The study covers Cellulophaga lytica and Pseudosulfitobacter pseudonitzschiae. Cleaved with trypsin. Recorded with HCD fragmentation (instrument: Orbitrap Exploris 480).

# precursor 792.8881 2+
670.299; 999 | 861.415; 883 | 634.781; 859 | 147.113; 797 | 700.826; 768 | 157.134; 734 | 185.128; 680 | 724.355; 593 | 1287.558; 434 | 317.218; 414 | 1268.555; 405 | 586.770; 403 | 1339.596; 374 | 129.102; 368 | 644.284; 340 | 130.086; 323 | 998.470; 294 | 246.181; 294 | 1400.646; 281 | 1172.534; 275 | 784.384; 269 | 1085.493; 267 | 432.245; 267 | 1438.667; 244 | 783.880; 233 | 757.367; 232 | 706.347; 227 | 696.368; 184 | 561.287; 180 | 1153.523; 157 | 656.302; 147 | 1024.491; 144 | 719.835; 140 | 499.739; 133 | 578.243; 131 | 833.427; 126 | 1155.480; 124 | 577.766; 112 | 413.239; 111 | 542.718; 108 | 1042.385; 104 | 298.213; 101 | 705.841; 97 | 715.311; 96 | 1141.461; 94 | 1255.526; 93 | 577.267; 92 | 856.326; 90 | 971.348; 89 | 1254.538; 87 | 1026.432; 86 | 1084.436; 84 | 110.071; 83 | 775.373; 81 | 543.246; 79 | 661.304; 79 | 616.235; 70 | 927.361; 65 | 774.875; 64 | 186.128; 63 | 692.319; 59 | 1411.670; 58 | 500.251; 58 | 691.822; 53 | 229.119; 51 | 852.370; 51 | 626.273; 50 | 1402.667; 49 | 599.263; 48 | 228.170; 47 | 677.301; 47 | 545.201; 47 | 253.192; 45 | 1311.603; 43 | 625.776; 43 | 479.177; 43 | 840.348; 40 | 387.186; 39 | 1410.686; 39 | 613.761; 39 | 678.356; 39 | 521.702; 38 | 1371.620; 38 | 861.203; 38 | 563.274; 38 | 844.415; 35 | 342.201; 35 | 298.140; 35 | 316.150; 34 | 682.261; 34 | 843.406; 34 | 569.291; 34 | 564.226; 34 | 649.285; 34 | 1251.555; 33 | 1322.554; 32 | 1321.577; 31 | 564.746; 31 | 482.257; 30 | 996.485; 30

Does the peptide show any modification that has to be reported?
The answer is no.

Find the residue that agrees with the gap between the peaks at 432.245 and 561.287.
Difference 129.042, in line with glutamate (E) (residue mass 129.043).

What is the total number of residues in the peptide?
It has 14 residues.

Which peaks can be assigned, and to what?
110.07 = H immonium | 129.10 = y1-H2O+ | 130.09 = y1-NH3+ | 147.11 = y1+ | 157.13 = a2+ | 185.13 = b2+ | 228.17 = y2-H2O+ | 229.12 = int. LD | 246.18 = y2+ | 298.14 = int. LDS-H2O | 298.21 = b3+ | 316.15 = int. LDS | 317.22 = y3+ | 342.20 = int. LLD | 413.24 = b4+ | 432.25 = y4+ | 479.18 = int. YEDA | 482.26 = b5-H2O+ | 499.74 = y8++ | 545.20 = int. HYED | 561.29 = y5+ | 569.29 = b6-H2O+ | 577.27 = b10++ | 577.77 = y10-H2O++ | 586.77 = y10++ | 625.78 = b11-H2O++ | 626.27 = b11-H2O++ 13C | 634.78 = b11++ | 644.28 = y11++ | 670.30 = b12++ | 691.82 = y12-H2O++ | 692.32 = y12-H2O++ 13C | 700.83 = y12++ | 706.35 = b7-H2O+ | 719.84 = b13++ | 757.37 = y13++ | 783.88 = parent-H2O++ | 784.38 = parent-H2O++ 13C | 833.43 = a8+ | 843.41 = b8-H2O+ | 844.42 = b8-H2O+ 13C | 861.42 = b8+ | 996.49 = a9+ | 998.47 = y8+ | 1024.49 = b9+ | 1085.49 = y9+ | 1153.52 = b10+ | 1172.53 = y10+ | 1268.56 = b11+ | 1287.56 = y11+ | 1311.60 = a12+ | 1321.58 = b12-H2O+ | 1339.60 = b12+ | 1400.65 = y12+ | 1438.67 = b13+

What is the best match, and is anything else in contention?
  ALLDSSHHYEDAVK (confident, 99%)